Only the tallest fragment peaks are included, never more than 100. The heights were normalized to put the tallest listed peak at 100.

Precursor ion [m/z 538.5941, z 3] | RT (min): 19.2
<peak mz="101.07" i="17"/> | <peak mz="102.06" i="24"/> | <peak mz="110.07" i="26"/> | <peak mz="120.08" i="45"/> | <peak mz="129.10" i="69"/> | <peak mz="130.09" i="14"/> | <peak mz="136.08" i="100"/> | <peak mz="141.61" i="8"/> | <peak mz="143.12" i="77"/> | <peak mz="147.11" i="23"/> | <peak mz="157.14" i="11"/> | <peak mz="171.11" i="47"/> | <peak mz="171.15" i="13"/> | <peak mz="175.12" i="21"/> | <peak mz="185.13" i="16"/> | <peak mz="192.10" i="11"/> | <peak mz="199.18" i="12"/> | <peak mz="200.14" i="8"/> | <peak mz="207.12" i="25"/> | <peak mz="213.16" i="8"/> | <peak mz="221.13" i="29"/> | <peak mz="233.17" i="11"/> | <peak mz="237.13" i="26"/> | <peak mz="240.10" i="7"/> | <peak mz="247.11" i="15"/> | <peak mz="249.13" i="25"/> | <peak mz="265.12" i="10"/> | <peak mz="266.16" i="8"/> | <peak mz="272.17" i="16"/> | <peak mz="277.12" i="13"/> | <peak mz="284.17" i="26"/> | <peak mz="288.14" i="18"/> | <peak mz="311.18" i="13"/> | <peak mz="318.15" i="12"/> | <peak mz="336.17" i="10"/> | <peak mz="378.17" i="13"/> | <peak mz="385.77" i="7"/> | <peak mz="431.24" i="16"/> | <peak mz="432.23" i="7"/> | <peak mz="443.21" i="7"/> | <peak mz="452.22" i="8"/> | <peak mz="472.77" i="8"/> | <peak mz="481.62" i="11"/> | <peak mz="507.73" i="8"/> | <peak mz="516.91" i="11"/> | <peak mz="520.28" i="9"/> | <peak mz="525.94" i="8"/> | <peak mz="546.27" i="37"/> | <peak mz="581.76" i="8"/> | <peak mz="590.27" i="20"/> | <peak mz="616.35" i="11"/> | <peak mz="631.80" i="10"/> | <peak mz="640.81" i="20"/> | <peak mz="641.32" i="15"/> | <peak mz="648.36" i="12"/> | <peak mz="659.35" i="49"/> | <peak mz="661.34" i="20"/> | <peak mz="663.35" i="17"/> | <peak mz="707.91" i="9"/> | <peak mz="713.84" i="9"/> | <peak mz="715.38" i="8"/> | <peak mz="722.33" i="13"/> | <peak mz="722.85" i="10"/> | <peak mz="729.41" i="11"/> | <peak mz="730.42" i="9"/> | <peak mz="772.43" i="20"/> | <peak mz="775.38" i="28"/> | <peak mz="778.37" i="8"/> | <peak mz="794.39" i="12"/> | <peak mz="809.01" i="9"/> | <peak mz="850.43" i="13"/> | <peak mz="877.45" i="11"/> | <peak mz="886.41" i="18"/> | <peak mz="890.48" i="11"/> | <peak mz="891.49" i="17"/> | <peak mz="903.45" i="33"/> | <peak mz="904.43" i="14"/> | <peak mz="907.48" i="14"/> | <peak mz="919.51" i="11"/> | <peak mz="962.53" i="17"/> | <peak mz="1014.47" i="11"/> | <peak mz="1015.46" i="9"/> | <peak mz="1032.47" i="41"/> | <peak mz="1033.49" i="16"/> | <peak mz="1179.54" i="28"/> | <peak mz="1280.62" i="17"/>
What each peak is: 147.11: y1, 284.17: y2, 431.24: y3, 661.34: y5, 775.38: y6, 903.45: y7, 452.22: y7++, 1032.47: y8, 1179.54: y9, 590.27: y9++, 1280.62: y10, 640.81: y10++, 722.33: y11++, 171.11: b2, 129.10: y1-H2O, 130.09: y1-NH3, 266.16: y2-H2O, 886.41: y7-NH3, 443.21: y7-H2O++, 1014.47: y8-H2O, 1015.46: y8-NH3, 507.73: y8-H2O++, 581.76: y9-NH3++, 631.80: y10-H2O++, 713.84: y11-NH3++, 143.12: a2, 221.13: int(TF-CO), 237.13: int(YT-CO), 247.11: int(YT-H2O), 249.13: int(TF), 265.12: int(YT), 277.12: int(FE), 378.17: int(TFE), 101.07: immonium Q, 102.06: immonium E, 110.07: immonium H, 120.08: immonium F, 136.08: immonium Y
Candidate peptides:
* VAYTFEQNTEFHK (0.99)
Formula: C74H104N18O23
Share of listed intensity explained: 59%
Bonds covered: 10 of 12
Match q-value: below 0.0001
From protein: Glutamyl-tRNA(Gln) amidotransferase subunit A (gatA, A0A8S0Y3T6)
Looks chimeric with: GTFIINGAER (2+, m/z 539.29): 175.12: y1, 546.27: y5, 659.35: y6, 772.43: y7, 919.51: y8

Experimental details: The sample was sourced from Acididesulfobacillus acetoxydans. Sample conditions: strain: DSM 29876; material: cells; medium: anoxic basal medium with glycerol and yeast extract; time: mid-exponential phase; treatment: nitrate as electron acceptor (20 mM nitrate). The enzyme used for digestion was trypsin. These are HCD spectra acquired on Orbitrap Exploris 480.